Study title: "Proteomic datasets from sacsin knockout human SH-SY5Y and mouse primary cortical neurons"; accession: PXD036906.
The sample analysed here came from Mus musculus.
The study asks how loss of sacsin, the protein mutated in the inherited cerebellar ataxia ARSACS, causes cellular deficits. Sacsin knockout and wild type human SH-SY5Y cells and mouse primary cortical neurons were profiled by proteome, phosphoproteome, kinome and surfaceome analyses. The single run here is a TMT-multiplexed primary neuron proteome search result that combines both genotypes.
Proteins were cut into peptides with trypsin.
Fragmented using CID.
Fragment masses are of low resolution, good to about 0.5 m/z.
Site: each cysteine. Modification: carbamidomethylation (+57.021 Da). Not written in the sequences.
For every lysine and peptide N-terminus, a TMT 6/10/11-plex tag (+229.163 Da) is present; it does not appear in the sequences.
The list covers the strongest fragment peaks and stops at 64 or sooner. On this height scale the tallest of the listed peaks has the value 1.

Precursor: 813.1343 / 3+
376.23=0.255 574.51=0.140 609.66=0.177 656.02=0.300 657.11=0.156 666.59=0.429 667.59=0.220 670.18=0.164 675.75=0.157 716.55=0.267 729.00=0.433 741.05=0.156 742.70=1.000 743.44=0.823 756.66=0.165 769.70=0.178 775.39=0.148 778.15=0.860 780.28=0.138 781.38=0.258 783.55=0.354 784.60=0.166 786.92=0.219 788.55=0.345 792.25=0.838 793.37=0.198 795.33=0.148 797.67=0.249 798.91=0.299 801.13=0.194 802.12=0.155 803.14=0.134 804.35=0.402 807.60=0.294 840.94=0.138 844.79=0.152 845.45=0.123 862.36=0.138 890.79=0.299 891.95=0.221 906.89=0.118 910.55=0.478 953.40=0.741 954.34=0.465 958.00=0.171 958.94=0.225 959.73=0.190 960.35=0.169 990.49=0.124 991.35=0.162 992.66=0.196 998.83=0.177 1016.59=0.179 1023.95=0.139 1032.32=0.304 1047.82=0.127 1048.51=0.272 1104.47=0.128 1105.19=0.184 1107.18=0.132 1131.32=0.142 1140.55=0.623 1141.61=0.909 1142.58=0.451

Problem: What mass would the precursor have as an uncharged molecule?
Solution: 2436.381 Da, which is the difference m/z − 1.00728 multiplied by 3.

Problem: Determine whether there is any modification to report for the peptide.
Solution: No, there is none to report.

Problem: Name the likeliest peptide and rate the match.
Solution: LNSIGSYYKPWFFK
Confidence: confident, 99%

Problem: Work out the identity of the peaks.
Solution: y1 376.23; y5 953.40; y6 2+ 656.02; y9 2+ 862.36; y12 2+ 991.35; b9 2+ 742.70; b12 2+ 958.00; y5 isotope 954.34

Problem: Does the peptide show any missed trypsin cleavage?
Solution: It has none.

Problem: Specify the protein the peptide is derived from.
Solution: Delta(24)-sterol reductase (Dhcr24, Q8VCH6), residues 293 to 306.

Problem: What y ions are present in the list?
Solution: y1, y5, y6, y9 and y12.

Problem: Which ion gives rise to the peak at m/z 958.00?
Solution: The m/z 958.00 peak is b12 2+, meaning the first 12 residues (LNSIGSYYKPWF), charge 2+.